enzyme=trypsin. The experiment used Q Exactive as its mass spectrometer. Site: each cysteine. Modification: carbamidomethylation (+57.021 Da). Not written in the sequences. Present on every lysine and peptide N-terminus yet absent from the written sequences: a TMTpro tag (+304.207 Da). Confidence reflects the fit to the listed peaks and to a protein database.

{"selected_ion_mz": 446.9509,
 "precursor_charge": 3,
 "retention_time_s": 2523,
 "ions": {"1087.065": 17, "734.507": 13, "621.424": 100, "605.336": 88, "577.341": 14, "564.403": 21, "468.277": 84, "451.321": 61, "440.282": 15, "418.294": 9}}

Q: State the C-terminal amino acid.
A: The residue is lysine (K).

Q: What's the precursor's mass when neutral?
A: Taking the proton mass 1.00728 off the m/z and then multiplying by 3 gives 1337.831 Da.

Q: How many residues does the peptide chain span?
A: Its length is 7 residues.

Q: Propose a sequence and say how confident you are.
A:
#1 GWGLVAK (confidence 90%)

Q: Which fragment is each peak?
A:
  621.424 y3
  605.336 b3
  451.321 y1
  577.341 a3
  734.507 y4

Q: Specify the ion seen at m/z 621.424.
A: The peak at m/z 621.424 is assigned to y3, which represents the last 3 residues (VAK), charge 1+.

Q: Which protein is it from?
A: Histone-lysine N-methyltransferase NSD2 (NSD2, O96028), residues 1074 to 1080.

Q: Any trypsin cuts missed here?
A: The peptide contains none.

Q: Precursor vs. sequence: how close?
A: Theoretical m/z = 446.9512, thus error = -0.6 ppm.